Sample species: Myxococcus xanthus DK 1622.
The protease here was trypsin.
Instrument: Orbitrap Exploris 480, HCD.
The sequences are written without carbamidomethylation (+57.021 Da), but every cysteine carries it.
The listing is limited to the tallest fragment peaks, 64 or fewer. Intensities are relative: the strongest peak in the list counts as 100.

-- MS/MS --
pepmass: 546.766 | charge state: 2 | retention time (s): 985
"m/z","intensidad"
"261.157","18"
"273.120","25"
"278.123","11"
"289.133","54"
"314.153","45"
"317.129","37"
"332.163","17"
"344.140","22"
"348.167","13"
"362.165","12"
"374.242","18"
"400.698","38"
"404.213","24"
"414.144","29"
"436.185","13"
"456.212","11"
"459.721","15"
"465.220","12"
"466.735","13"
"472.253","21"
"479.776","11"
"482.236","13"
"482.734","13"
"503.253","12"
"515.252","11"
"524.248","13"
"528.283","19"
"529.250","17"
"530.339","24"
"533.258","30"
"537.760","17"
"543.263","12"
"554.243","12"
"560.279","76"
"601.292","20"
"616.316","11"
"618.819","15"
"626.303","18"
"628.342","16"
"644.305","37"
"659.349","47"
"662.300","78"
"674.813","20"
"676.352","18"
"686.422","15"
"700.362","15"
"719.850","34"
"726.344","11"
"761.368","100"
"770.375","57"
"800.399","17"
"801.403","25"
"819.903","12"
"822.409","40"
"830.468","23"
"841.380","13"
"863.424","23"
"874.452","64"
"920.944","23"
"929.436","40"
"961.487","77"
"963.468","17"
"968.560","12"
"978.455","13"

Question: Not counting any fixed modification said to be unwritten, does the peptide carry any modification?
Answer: No modification to report.

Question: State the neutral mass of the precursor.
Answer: That works out to 1091.517 Da: (m/z − 1.00728) × 2.

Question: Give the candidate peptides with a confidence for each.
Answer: MSLVEEGAEK [99%]

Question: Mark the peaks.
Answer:
m/z 404.213: y4
m/z 533.258: y5
m/z 662.300: y6
m/z 761.368: y7
m/z 874.452: y8
m/z 961.487: y9
m/z 332.163: b3
m/z 560.279: b5
m/z 515.252: y5-H2O
m/z 314.153: b3-H2O
m/z 537.760: prec-H2O++
Apparently also in the isolation window: GRGGGTGTYGSGVGVLGGK, 3+, precursor 546.29. Ions: y3 261.157, y4 374.242, b7 543.263, y8 686.422